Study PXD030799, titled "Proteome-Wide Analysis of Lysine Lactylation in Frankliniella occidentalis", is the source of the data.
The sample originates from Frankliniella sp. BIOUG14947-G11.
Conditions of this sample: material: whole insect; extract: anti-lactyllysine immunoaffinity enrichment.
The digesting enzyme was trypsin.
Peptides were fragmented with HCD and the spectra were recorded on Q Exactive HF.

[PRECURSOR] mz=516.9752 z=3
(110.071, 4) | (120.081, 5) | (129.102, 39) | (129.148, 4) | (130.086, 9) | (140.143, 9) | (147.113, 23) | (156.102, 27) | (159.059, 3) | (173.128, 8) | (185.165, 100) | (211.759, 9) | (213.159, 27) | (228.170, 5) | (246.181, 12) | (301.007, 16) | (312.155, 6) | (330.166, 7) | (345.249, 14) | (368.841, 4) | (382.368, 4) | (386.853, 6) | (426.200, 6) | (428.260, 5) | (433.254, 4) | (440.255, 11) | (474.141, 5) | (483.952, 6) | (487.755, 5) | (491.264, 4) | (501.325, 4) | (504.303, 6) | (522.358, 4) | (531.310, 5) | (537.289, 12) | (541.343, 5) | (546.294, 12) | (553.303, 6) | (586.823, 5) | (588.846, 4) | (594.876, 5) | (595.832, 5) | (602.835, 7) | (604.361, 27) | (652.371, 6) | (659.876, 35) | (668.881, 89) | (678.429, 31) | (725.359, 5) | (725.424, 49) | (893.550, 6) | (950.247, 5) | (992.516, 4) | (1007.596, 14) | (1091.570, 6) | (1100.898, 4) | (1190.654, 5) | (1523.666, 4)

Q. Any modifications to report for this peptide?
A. Yes, specifically lactylation on K4.

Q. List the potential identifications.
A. VIEK[+72.0211]NSKPHVVVK (confidence 90%)

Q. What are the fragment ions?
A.
110.071	immonium H
129.102	y1-H2O
130.086	y1-NH3
147.113	y1
173.128	y3++
185.165	a2
213.159	b2
228.170	y2-H2O
246.181	y2
312.155	internal-EK[+72.0211]-H2O
330.166	internal-EK[+72.0211]
345.249	y3
433.254	internal-PHVV
483.952	y12+++
504.303	y9++
553.303	b9++
602.835	b10++
604.361	y10++
652.371	b11++
659.876	y11-H2O++
668.881	y11++
678.429	y6
725.424	y12++
893.550	y8
1007.596	y9